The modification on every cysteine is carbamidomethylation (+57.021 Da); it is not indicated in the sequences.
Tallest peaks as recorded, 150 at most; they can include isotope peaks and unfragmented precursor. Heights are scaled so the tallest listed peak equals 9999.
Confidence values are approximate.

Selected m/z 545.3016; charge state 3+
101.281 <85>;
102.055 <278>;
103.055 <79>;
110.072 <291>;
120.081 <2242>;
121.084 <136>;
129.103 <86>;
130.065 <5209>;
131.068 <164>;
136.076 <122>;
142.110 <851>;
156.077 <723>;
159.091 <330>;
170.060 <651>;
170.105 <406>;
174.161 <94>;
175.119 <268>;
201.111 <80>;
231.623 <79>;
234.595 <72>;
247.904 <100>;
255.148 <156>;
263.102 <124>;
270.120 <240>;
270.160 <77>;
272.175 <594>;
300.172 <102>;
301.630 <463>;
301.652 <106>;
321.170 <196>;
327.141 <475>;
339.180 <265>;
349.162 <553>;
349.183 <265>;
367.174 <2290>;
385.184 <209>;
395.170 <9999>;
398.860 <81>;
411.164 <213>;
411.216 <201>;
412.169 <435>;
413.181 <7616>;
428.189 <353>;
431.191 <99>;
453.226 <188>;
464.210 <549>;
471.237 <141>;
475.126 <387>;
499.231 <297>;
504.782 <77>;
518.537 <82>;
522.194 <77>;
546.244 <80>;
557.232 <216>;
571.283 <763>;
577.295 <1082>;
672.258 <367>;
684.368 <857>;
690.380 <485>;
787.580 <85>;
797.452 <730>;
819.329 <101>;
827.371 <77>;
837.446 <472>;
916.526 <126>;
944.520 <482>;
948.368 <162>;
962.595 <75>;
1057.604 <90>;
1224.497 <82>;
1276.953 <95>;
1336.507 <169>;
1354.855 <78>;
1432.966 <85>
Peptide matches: {"TRPTDILFIIDSSR": "very high, 99%"}
Molecular formula: C72H120N20O23; Theoretical neutral mass: 1632.8835 Da; Cleavages seen: 8 of 13; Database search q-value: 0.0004; Neutral mass: 1632.883 Da; Order not fixed by the main ion series: T1-D5
Fragment annotation:
120.081 immonium F
577.295 y5
684.368 b6
571.283 b5
797.452 b7
464.210 y4
690.380 y6
944.520 b8
837.446 y7
175.119 y1
349.183 y3
121.084 immonium F isotope
916.526 a8
1057.604 b9

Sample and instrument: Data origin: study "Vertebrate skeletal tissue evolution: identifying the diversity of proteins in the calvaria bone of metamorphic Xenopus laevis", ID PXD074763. Species: Xenopus laevis. The study characterises the protein composition of calvaria (frontoparietal) bone from metamorphic Xenopus laevis tadpoles, to compare variation between sister proteins produced by gene duplication. Bone matrix proteins were extracted sequentially with guanidine (E1) and then EDTA (E2) and analysed by shotgun proteomics. The sample: material: calvaria bone (frontoparietal); time: stage NF60 (metamorphic tadpole). For digestion, trypsin was used. MS/MS acquired on Q Exactive HF-X. Fragments with a clear isotope pattern were recalculated as singly charged ions.